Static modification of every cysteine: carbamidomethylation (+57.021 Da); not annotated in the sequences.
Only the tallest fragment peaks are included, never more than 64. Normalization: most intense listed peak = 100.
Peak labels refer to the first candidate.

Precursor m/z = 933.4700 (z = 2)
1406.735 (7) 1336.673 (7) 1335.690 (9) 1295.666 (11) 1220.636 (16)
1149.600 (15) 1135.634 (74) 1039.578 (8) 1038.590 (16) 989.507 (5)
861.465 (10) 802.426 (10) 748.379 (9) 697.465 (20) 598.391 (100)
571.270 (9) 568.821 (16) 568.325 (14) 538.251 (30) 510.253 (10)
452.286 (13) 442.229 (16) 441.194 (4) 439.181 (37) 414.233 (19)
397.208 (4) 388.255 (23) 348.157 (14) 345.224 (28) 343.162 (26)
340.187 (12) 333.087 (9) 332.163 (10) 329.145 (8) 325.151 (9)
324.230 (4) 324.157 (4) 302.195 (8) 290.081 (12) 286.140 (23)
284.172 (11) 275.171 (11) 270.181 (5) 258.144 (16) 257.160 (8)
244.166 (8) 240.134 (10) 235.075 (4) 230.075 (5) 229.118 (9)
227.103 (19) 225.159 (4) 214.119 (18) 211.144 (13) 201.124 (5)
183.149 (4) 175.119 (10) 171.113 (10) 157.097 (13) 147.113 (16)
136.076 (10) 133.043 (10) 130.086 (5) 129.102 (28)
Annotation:
m/z 598.391: y5
m/z 1135.634: y10
m/z 439.181: int PPED
m/z 538.251: int PPEDV
m/z 129.102: y1-18
m/z 343.162: b4
m/z 286.140: b3
m/z 388.255: y3
m/z 697.465: y6
m/z 227.103: int PE
m/z 414.233: a5
m/z 147.113: y1
m/z 258.144: a3
m/z 1038.590: y9
m/z 442.229: b5
m/z 568.325: y10(2+)
m/z 211.144: int PL
m/z 452.286: int PLLQ
m/z 157.097: int GV
m/z 290.081: int EC
m/z 275.171: y2
m/z 1295.666: y11
m/z 171.113: int LG
m/z 133.043: imm C(cam)
m/z 325.151: b4-18
m/z 229.118: int DL
m/z 571.270: b6
m/z 257.160: y2-18
m/z 130.086: y1-17
m/z 270.181: int LGV
m/z 201.124: int DL-28
m/z 324.157: int PPE
m/z 324.230: int PLL
m/z 183.149: int PL-28
Hits:
#1 GDLGVECPPEDVPLLQK 99%
Modified residues: only the fixed ones
Formula: C81H132N20O28S
Calculated monoisotopic mass: 1864.9241 Da
Precursor mass error: +0.7 ppm
Cleavages seen: 11 of 16
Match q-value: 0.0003
Observed mass: 1864.925 Da
Order not fixed by the main ion series: G1-L3, P9-D11, P13-L14

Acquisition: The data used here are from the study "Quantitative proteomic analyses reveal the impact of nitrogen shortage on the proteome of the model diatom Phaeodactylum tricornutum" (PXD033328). The sample is from Phaeodactylum tricornutum. Experimental condition: strain: Pt1 CCMP2561; material: cells; time: 7 days. The sample was digested using trypsin. Acquisition: HCD on Q Exactive HF.